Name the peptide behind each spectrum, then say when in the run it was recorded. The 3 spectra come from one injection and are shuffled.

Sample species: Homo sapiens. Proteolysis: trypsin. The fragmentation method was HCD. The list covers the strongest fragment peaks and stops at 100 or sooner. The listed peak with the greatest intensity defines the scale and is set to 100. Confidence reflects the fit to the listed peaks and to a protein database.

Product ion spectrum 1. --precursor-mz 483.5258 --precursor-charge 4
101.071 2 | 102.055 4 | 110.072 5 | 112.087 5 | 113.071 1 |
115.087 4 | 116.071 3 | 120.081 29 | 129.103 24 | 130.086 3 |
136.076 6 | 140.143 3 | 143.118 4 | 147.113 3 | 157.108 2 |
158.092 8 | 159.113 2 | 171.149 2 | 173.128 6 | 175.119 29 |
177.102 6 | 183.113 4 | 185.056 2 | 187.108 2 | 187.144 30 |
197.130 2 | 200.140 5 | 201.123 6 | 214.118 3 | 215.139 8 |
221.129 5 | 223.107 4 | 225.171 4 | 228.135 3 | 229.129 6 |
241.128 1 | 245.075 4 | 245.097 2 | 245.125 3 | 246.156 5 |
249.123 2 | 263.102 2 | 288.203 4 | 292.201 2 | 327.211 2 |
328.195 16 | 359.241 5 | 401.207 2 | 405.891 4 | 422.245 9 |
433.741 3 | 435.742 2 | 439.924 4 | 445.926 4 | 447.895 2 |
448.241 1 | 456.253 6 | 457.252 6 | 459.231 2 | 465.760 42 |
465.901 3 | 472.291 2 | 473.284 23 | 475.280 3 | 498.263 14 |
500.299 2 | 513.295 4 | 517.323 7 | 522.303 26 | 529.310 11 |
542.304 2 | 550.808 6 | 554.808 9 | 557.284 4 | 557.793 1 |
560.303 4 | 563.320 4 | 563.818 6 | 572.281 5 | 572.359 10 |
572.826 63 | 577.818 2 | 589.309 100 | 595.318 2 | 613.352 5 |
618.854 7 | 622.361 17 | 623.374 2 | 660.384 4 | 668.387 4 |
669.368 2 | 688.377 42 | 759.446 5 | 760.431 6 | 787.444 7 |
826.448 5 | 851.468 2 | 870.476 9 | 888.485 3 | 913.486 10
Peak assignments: [(175.119, "y1 +R"), (472.291, "y4 +PLS"), (529.310, "y5 +G"), (422.245, "y8++ +GTR"), (465.760, "y9++ +S"), (522.303, "y10++ +L"), (572.826, "y11++ +T"), (622.361, "y12++ +V"), (327.211, "b3 +RIG"), (589.309, "b5 +FD"), (688.377, "b6 +V"), (787.444, "b7 +V"), (888.485, "b8 +T"), (157.108, "y1-H2O"), (158.092, "y1-NH3"), (245.125, "y2-NH3"), (228.135, "y4-NH3++"), (668.387, "y6-NH3"), (826.448, "y8-NH3"), (913.486, "y9-NH3"), (513.295, "y10-H2O++"), (563.818, "y11-H2O++"), (613.352, "y12-H2O++"), (457.252, "b4-NH3"), (229.129, "b4-NH3++"), (572.281, "b5-NH3"), (870.476, "b8-H2O"), (435.742, "b8-H2O++"), (660.384, "a6"), (173.128, "int(VT-CO)"), (183.113, "int(VT-H2O)"), (187.144, "int(TL-CO)"), (197.130, "int(TL-H2O)"), (201.123, "int(VT)"), (215.139, "int(TL)"), (263.102, "int(FD)"), (112.087, "imm(R-NH3)"), (120.081, "imm(F)")]
Interpretation: RIGFDVVTLSGTRGPLSR
Conf.: 0.99
Also possible: none
RT (min): 114.6

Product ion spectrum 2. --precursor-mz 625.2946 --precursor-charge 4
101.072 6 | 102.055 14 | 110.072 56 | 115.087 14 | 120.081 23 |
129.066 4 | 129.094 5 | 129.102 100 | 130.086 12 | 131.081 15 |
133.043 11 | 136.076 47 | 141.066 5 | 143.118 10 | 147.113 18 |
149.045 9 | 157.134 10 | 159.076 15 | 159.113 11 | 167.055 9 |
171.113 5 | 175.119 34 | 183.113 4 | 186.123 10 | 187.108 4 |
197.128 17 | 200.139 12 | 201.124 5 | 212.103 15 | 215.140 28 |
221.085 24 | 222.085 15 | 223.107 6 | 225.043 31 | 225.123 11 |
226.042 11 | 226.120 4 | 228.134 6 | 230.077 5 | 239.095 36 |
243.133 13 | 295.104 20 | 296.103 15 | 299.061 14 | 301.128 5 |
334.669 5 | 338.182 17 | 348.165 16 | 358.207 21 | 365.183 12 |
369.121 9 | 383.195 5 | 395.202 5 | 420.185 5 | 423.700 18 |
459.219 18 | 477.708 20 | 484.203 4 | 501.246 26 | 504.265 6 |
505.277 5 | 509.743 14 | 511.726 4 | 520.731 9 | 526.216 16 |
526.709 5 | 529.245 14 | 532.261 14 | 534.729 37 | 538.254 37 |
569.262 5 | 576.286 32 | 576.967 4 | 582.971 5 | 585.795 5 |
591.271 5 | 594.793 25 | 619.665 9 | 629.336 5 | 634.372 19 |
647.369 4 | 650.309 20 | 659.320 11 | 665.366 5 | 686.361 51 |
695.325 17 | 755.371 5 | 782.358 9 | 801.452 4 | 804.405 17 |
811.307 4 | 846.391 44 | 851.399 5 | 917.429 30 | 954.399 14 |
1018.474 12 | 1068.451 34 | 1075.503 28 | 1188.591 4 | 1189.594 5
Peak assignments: [(175.119, "y1 +R"), (338.182, "y2 +Y"), (501.246, "y3 +Y"), (629.336, "y4 +K"), (686.361, "y5 +G"), (846.391, "y6 +C(+57.02)"), (423.700, "y6++"), (917.429, "y7 +A"), (459.219, "y7++"), (1018.474, "y8 +T"), (509.743, "y8++"), (1075.503, "y9 +G"), (538.254, "y9++"), (1188.591, "y10 +L"), (594.793, "y10++"), (659.320, "y11++ +E"), (159.076, "b2 +TG"), (395.202, "b4 +VH"), (532.261, "b5 +H"), (695.325, "b6 +Y"), (348.165, "b6++"), (782.358, "b7 +S"), (954.399, "b9 +GN(+0.98)"), (477.708, "b9++"), (1068.451, "b10 +N"), (534.729, "b10++"), (591.271, "b11++ +I"), (529.245, "y9-H2O++"), (585.795, "y10-H2O++"), (650.309, "y11-H2O++"), (141.066, "b2-H2O"), (526.216, "b10-NH3++"), (131.081, "a2"), (504.265, "a5"), (143.118, "int(LG-CO)"), (171.113, "int(LG)"), (186.123, "int(GK)"), (200.139, "int(NI-CO)"), (215.140, "int(IE-CO)"), (225.123, "int(IE-H2O)"), (228.134, "int(NI)"), (230.077, "int(N(+0.98)N)"), (243.133, "int(IE)"), (301.128, "int(HY)"), (102.055, "imm(E)"), (110.072, "imm(H)"), (133.043, "imm(C(cam))"), (136.076, "imm(Y)"), (1189.594, "y10 13C")]
Interpretation: TGVHHYSGN(+0.98)NIELGTAC(+57.02)GKYYR
Conf.: 0.90
Also possible: TGVHHYSGNN(+0.98)IELGTAC(+57.02)GKYYR, 0.05
Same sequence; the site is what is uncertain.
RT (min): 32.5

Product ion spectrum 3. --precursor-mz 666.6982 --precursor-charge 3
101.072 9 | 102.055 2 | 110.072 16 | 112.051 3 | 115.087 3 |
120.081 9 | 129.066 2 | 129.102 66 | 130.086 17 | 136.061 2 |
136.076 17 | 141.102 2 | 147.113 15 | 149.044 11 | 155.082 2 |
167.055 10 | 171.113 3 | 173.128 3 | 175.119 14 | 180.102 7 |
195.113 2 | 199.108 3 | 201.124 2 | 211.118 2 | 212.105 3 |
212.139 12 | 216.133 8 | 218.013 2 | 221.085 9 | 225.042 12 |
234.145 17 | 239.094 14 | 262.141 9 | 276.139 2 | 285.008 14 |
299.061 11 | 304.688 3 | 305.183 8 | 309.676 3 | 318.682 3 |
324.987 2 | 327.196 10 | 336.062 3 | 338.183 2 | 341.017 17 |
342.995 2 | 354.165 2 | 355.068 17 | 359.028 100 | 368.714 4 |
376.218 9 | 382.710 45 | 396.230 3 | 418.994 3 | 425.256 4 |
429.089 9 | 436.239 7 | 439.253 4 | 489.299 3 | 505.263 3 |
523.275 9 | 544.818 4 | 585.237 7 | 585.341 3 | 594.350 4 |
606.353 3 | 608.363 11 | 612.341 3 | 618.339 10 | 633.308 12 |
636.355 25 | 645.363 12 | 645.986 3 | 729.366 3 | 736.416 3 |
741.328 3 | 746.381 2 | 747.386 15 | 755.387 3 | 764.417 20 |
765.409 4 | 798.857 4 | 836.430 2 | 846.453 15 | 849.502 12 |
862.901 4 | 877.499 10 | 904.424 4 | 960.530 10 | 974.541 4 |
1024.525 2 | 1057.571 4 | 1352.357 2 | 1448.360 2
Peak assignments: [(147.113, "y1 +K"), (234.145, "y2 +S"), (305.183, "y3 +A"), (376.218, "y4 +A"), (489.299, "y5 +I"), (618.339, "y6 +E"), (309.676, "y6++"), (747.386, "y7 +E"), (846.453, "y8 +V"), (974.541, "y9 +K"), (436.239, "b4"), (523.275, "b5 +S"), (262.141, "b5++"), (636.355, "b6 +I"), (318.682, "b6++"), (764.417, "b7 +Q"), (382.710, "b7++"), (877.499, "b8 +I"), (439.253, "b8++"), (1024.525, "b9 +M(+15.99)"), (755.387, "b13++"), (129.102, "y1-H2O"), (130.086, "y1-NH3"), (216.133, "y2-H2O"), (180.102, "y4-NH3++"), (729.366, "y7-H2O"), (211.118, "b2-NH3"), (505.263, "b5-H2O"), (960.530, "b9-CH4SO"), (746.381, "b13-H2O++"), (608.363, "a6"), (736.416, "a7"), (849.502, "a8"), (645.363, "prec-CH4SO+++"), (338.183, "int(HSI)"), (101.072, "imm(Q)"), (102.055, "imm(E)"), (110.072, "imm(H)")]
Interpretation: ARAHSIQIM(+15.99)KVEEIAASK
Conf.: 0.99
Also possible: none
RT (min): 23.9